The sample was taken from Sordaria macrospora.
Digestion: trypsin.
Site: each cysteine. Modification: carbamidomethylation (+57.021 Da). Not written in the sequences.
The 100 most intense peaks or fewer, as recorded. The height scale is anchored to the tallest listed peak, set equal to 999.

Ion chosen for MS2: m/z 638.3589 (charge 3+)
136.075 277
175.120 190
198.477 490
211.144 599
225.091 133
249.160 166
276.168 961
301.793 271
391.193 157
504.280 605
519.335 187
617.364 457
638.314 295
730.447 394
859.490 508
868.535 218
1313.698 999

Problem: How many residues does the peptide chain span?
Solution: 16 residues in total.

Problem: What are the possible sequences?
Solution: IYPLIPDLEELILDTR - 99%

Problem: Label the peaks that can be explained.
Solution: 175.120: y1 +R, 276.168: y2 +T, 391.193: y3 +D, 504.280: y4 +L, 617.364: y5 +I, 730.447: y6 +L, 859.490: y7 +E, 1313.698: y11, 249.160: a2, 211.144: int PL, 136.075: immonium Y

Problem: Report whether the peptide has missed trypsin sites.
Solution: Zero missed sites.

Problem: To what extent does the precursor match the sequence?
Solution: By calculation the m/z is 638.3592, which means an error of -0.4 ppm.